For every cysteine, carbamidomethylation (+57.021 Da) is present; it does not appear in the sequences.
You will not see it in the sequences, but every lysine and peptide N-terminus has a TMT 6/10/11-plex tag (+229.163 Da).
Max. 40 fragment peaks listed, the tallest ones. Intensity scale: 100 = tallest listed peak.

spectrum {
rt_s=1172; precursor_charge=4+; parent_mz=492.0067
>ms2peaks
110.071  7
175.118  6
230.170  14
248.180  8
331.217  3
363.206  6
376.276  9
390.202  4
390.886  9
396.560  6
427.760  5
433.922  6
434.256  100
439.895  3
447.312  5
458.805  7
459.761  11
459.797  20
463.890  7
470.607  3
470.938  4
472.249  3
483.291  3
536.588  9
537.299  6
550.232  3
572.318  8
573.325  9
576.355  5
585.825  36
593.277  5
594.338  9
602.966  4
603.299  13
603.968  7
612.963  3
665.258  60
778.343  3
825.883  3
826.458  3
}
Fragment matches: 230.170 tag ion, 376.276 y1, 390.202 b1, 396.560 y8+++, 434.256 y9+++, 447.312 y2, 463.890 b9+++, 537.299 y7-NH3++, 550.232 b2, 576.355 y3, 585.825 y8-NH3++, 594.338 y8++, 665.258 b3, 778.343 b4
Proposed peptide: CCDIPSRRDEAK
Chance of being right: 0.99
Modified residues: only the fixed ones | Elemental formula: C74[13C]8H139N23[15N]2O26S2 | Theoretical neutral mass: 1963.9974 Da | Bonds covered: 7 of 11 | Observed mass: 1963.998 Da | Order not fixed by the main ion series: P5-D9

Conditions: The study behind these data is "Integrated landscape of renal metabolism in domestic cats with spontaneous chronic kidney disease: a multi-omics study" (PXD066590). The analysed material came from Felis catus. Sample conditions: material: kidney medulla. The peptides result from digestion with trypsin. The measurements were made on Orbitrap Fusion Lumos.